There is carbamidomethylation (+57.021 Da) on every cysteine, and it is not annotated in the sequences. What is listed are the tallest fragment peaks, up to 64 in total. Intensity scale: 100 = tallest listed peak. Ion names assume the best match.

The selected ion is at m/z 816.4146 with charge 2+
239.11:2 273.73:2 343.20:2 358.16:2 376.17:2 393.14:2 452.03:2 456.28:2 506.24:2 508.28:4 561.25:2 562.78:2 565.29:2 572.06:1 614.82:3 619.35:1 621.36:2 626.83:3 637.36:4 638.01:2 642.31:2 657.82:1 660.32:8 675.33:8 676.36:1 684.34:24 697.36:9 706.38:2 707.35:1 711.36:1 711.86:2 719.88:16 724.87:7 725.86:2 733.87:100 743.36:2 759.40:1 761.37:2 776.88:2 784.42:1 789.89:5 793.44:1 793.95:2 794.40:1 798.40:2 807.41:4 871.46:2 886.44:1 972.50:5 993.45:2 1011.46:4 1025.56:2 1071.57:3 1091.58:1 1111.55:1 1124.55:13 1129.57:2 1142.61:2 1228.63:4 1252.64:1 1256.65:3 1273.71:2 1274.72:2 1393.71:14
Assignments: y4 = 508.28, y5 = 621.36, y6 = 784.42, y7 = 871.46, y8 = 972.50, y9 = 1071.57, y10 = 1142.61, y11 = 1256.65, y12 = 1393.71, y12++ = 697.36, b2 = 239.11, b3 = 376.17, b5 = 561.25, b6 = 660.32, b7 = 761.37, b9 = 1011.46, b9++ = 506.24, b10 = 1124.55, b10++ = 562.78, b11 = 1252.64, b11++ = 626.83, b12++ = 684.34, b13++ = 733.87, b3-H2O = 358.16, b6-H2O = 642.31, b7-H2O = 743.36, b9-H2O = 993.45, b12-H2O++ = 675.33, b13-H2O++ = 724.87, p-H2O++ = 807.41, int. KDV = 343.20, int. LKDV = 456.28
Suggested sequence: THHNAVTSYLKDVF (very high)
Chemical formula: C74H110N20O22
Calculated mass: 1630.8104 Da
Precursor mass error: +2.6 ppm
Cleavages seen: 12 of 13
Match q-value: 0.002

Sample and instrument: The protease used was trypsin. Data were collected with CID fragmentation on LTQ Orbitrap.